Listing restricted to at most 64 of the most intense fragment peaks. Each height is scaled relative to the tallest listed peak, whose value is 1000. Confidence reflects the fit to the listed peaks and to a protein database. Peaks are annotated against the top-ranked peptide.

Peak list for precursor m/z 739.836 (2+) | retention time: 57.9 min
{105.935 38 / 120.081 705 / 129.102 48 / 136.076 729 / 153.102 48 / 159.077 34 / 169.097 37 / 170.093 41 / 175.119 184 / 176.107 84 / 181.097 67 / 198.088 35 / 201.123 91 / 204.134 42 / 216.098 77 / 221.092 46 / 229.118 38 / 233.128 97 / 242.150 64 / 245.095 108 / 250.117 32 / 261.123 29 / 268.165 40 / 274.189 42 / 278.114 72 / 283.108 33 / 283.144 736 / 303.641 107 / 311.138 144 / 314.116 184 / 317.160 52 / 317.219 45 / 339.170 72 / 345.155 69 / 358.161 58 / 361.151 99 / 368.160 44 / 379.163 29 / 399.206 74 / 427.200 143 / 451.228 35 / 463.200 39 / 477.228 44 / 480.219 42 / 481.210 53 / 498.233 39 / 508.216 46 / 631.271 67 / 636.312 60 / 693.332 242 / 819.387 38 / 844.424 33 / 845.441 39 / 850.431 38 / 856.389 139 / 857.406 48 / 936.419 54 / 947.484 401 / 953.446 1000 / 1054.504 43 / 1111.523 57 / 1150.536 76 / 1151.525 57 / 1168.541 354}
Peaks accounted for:
- 175.119: y1
- 451.228: y3
- 636.312: y5
- 693.332: y6
- 856.389: y7
- 953.446: y8
- 477.228: y8^2
- 1054.504: y9
- 1111.523: y10
- 1168.541: y11
- 311.138: b2
- 368.160: b3
- 936.419: y8-17
- 1150.536: y11-18
- 1151.525: y11-17
- 508.216: b5-18
- 283.144: a2
- 159.077: int(GT)
- 198.088: int(GGT-18)
- 216.098: int(GGT)
- 221.092: int(YG)
- 233.128: int(PY-28)
- 261.123: int(PY)
- 278.114: int(YGG)
- 379.163: int(YGGT)
- 120.081: immonium F
- 136.076: immonium Y
Best match: FYGGTPYGGQFER
Match confidence: very strong
Formula: C69H91N17O20
Bonds covered: 9 of 12
Species: Homo sapiens
Measured neutral mass: 1477.657 Da
Specificity: one end was not made by the enzyme
Order taken from the database: F1-Y2, G9-Q10, F11-E12

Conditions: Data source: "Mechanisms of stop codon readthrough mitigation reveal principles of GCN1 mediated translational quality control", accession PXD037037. The study's record names Caenorhabditis elegans and Homo sapiens. Proteins were cut into peptides with trypsin. For these measurements the instrument was Q Exactive HF and fragmentation was done by HCD.